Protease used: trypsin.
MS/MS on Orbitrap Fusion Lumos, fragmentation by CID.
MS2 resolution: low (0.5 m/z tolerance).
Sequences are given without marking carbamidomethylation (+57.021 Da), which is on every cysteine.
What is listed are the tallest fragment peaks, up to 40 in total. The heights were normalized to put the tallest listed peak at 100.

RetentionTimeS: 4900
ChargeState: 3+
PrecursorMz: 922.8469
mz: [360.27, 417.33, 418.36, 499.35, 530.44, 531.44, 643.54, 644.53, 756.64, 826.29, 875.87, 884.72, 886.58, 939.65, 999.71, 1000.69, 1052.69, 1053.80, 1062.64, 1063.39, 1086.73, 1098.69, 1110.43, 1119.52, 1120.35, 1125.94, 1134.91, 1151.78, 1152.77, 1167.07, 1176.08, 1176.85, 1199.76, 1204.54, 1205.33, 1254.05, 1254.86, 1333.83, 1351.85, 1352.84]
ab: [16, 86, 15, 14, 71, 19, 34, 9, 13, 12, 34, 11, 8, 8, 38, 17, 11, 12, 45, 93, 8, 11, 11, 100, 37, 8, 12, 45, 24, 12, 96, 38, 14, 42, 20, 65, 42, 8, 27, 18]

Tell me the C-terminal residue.
It is lysine (K).

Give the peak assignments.
360.27	y3+ +VNK
417.33	y4+ +G
530.44	y5+ +I
643.54	y6+ +I
756.64	y7+ +L
999.71	y9+ +DQ
1098.69	y10+ +V
1199.76	y11+ +T
1134.91	y21++
499.35	b5+
939.65	b9+
1052.69	b10+ +L
1151.78	b11+ +V
1351.85	b13+ +SL
1062.64	b20++
1119.52	b21++ +I
1176.08	b22++ +I
1204.54	b23++ +G
1254.05	b24++ +V
1125.94	y21-H2O++
1333.83	b13-H2O+
826.29	b16-H2O++
1053.80	b20-H2O++
1110.43	b21-H2O++
884.72	y8+ or b17++
418.36	y4+ isotope
531.44	y5+ isotope
644.53	y6+ isotope
1000.69	y9+ isotope
1152.77	b11+ isotope
1352.84	b13+ isotope

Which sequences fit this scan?
1) VLTGQPVDELVSLSETVDQLIIGVNK (prob. 0.99)

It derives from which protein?
Universal stress family protein (H641_01066, U1F2Y9), residues 241 to 266 (shared; other genes: 1).

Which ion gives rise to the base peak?
The ion b21++ accounts for m/z 1119.52: the first 21 residues (VLTGQPVDELVSLSETVDQLI), charge 2+.